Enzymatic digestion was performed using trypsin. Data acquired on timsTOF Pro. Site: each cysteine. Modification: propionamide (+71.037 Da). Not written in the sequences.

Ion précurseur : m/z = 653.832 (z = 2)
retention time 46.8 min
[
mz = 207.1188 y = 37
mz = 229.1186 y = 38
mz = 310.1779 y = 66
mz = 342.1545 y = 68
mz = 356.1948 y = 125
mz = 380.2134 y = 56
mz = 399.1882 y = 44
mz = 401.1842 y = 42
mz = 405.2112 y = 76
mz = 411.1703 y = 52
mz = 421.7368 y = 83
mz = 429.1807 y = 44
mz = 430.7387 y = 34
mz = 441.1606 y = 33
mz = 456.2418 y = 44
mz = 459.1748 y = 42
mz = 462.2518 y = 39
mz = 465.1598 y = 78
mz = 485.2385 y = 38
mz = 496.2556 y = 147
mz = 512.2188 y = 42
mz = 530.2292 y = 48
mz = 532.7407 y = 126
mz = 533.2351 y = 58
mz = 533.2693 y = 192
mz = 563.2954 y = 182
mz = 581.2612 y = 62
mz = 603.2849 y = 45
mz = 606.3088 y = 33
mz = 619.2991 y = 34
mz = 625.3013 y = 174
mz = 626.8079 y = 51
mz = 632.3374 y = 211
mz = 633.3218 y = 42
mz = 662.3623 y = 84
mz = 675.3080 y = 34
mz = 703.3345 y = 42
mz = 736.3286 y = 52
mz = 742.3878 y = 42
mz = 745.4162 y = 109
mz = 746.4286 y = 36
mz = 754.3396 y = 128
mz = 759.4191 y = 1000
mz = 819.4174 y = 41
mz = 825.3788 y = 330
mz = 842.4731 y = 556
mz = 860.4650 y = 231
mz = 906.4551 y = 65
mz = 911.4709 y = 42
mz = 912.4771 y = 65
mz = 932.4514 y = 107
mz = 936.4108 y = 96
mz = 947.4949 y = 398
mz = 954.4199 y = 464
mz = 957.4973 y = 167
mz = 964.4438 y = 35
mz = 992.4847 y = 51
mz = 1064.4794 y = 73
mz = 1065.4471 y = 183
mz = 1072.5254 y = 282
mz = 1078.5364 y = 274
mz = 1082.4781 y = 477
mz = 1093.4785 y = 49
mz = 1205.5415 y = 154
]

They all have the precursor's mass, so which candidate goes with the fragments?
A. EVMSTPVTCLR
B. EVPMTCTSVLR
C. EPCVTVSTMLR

Candidate A: EVMSTPVTCLR. b and y ions matched in the spectrum: 10 for A, 2 for B and 0 for C.

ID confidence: 0.99
Marked peaks:
- y(3), 462.2518
- y(4), 563.2954
- y(5), 662.3623
- y(6), 759.4191
- y(6)^2+, 380.2134
- y(7), 860.4650
- y(7)^2+, 430.7387
- y(8), 947.4949
- y(9), 1078.5364
- b(2), 229.1186
- y(6)-17, 742.3878
- y(7)-18^2+, 421.7368
- b(3)-18, 342.1545
- b(4)-18, 429.1807
- b(5)-18, 530.2292